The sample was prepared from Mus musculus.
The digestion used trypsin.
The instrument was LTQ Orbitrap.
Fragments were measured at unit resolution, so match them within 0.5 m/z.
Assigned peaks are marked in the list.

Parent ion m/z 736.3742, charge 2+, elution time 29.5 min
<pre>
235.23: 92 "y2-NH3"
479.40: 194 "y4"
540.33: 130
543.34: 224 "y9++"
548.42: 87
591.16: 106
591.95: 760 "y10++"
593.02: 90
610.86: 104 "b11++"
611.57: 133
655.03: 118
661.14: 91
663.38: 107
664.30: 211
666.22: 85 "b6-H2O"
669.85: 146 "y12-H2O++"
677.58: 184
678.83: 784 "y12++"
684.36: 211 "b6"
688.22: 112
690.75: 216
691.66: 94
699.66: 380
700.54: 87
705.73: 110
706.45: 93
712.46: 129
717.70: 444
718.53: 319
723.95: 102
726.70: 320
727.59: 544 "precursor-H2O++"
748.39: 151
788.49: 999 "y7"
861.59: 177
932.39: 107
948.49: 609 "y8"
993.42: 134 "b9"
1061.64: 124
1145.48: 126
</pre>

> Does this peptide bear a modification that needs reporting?
Yes, this peptide has carbamidomethylation on C6 and a heavy SILAC label on R13.

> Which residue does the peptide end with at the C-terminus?
R, that is, arginine.

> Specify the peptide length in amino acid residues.
Residues: 13.

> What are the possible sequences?
DSSPHC[Carbamidomethyl]PLVVQAR[Label:13C(6)]
Confidence in the match: 99%

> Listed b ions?
b6, b9 and b11.

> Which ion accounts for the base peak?
The annotation at m/z 788.49 is y7, which stands for the last 7 residues (PLVVQAR), charge 1+.

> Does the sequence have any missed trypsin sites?
No site was missed.

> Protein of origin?
ADAMTS-like protein 4 (Adamtsl4, Q80T21), residues 997 to 1009.